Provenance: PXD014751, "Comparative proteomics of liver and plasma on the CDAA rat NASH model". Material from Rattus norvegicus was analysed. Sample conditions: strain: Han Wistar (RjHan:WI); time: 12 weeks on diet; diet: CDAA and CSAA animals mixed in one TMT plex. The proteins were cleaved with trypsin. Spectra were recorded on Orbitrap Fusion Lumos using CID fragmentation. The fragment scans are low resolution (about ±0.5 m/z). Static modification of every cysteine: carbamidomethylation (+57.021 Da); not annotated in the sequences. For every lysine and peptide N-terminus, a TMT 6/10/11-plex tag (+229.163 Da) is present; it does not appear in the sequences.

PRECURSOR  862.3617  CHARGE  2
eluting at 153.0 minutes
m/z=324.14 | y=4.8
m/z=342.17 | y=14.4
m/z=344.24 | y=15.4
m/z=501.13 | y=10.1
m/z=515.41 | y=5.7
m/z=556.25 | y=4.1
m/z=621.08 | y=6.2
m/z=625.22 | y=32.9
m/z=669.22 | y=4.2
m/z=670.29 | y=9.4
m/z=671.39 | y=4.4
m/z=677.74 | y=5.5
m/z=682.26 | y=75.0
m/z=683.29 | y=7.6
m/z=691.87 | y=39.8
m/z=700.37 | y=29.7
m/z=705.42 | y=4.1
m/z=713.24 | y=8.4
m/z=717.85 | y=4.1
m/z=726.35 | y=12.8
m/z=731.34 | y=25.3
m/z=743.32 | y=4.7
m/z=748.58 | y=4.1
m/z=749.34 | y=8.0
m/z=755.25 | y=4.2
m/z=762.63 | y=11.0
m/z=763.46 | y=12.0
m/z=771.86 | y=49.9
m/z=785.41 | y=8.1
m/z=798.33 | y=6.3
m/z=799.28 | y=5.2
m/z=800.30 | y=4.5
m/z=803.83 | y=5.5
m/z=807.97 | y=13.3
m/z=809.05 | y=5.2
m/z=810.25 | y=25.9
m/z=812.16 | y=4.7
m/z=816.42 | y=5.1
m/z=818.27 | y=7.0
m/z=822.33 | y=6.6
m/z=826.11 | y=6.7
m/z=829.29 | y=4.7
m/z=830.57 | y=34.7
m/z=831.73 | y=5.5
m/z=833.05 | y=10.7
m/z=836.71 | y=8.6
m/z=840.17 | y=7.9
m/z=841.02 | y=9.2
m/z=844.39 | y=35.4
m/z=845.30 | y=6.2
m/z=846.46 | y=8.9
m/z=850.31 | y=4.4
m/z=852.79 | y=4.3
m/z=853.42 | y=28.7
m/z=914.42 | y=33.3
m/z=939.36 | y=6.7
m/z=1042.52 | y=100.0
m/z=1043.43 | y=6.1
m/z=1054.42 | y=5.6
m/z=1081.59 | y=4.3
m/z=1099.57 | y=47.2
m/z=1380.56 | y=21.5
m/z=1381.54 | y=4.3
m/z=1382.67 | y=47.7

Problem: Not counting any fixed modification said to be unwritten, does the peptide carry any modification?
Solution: No, nothing to report.

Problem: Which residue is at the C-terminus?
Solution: Tyrosine, Y.

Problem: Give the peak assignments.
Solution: 342.17 y2, 625.22 y4, 682.26 y5, 810.25 y6, 939.36 y7, 1054.42 y8, 1380.56 y11, 344.24 b1, 556.25 b3, 670.29 b4, 785.41 b5, 914.42 b6, 1042.52 b7, 1099.57 b8, 1382.67 b10, 324.14 y2-H2O, 1081.59 b8-H2O, 853.42 p-H2O(2+), 671.39 b4 isotope, 683.29 y5 isotope, 1043.43 b7 isotope, 1381.54 y11 isotope

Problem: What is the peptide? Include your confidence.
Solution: NPDNDEQGPWCY
Match probability: 0.99
Alternatives: none